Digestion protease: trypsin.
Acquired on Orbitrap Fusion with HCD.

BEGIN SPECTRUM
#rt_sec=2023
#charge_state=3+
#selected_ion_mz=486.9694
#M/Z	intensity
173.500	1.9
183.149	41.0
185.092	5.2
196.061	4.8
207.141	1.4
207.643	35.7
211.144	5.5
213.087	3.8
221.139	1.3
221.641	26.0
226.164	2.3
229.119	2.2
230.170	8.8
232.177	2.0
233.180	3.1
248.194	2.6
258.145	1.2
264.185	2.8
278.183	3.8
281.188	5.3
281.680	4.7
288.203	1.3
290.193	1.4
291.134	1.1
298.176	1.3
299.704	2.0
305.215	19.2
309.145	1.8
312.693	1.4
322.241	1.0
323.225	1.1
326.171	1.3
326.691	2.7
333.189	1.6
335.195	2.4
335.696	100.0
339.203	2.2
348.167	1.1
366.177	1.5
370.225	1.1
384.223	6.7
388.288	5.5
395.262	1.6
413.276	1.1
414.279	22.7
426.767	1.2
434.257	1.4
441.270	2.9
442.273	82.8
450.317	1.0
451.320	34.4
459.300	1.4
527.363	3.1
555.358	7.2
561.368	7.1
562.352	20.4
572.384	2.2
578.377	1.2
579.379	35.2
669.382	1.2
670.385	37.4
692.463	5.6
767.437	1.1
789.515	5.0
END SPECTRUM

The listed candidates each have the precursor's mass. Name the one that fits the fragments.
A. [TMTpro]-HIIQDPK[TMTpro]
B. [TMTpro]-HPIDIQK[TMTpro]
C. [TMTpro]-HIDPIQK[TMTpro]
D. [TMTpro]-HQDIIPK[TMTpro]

Candidate C. The counts of b and y ions that match are 6 for A, 9 for B, 15 for C and 4 for D.

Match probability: 99%
Assigned peaks: y_1 451.320 | y_1 2+ 226.164 | y_2 579.379 | y_2 2+ 290.193 | y_3 692.463 | y_4 789.515 | y_4 2+ 395.262 | b_1 442.273 | b_1 2+ 221.641 | b_2 555.358 | b_2 2+ 278.183 | b_3 670.385 | b_3 2+ 335.696 | b_4 767.437 | b_4 2+ 384.223 | y_2-H2O 561.368 | y_2-NH3 562.352 | y_2-NH3 2+ 281.680 | b_3-H2O 2+ 326.691 | a_1 414.279 | a_2 527.363 | int. PI-CO 183.149 | int. DP-CO 185.092 | int. PI 211.144 | int. DP 213.087 | int. ID 229.119 | int. IDP 326.171 | int. PIQ 339.203 | whole tag 305.215